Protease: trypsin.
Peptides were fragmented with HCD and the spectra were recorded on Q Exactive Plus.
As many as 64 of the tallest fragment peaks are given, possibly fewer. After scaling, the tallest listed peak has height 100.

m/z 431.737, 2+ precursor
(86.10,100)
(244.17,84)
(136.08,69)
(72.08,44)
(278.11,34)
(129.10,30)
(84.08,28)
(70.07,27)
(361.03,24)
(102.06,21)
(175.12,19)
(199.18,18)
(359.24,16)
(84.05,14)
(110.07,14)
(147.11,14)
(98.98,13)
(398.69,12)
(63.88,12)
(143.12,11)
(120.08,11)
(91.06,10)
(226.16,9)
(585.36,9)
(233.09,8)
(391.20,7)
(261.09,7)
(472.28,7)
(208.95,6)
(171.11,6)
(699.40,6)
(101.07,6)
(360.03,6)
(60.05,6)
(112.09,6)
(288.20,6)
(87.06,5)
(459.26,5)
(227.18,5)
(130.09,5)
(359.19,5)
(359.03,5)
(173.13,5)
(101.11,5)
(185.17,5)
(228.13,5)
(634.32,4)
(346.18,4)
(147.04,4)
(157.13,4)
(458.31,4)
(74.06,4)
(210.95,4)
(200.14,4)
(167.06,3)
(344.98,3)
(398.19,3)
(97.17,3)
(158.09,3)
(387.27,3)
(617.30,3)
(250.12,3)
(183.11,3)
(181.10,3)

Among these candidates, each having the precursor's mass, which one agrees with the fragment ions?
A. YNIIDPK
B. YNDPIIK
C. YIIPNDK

YNIIDPK, labeled A.

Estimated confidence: high, 99%
Peak identities: 147.11 (y1) | 244.17 (y2) | 359.19 (y3) | 472.28 (y4) | 585.36 (y5) | 699.40 (y6) | 278.11 (b2) | 391.20 (b3) | 129.10 (y1-H2O) | 130.09 (y1-NH3) | 226.16 (y2-H2O) | 261.09 (b2-NH3) | 250.12 (a2) | 199.18 (internal-II-CO) | 200.14 (internal-NI-CO) | 227.18 (internal-II) | 228.13 (internal-NI) | 70.07 (imm. P) | 84.08 (imm. K-NH3) | 86.10 (imm. L/I) | 87.06 (imm. N) | 101.11 (imm. K) | 136.08 (imm. Y)